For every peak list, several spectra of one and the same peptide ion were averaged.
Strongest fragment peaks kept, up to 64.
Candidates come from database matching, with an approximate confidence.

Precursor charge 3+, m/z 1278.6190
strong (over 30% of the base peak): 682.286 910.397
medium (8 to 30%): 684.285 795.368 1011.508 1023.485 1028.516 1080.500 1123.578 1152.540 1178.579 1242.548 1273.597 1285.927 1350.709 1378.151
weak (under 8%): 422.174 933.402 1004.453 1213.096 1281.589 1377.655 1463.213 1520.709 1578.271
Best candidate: LIGPEGQESVIQVPEDSYILDAAEEAGIDLPYSC[Carbamidomethyl]R (highly likely)
Matched intensity: 67%
Bonds covered: 8 of 34
Interpreted peaks: y_3 at 422.174; y_5 at 682.286; y_6 at 795.368; y_7 at 910.397; y_8 at 1023.485; y_9 at 1080.500; b_11 at 1123.578; y_22^2 at 1242.548; b_13 at 1350.709

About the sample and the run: Sample from Zea mays. Fragmented by CID.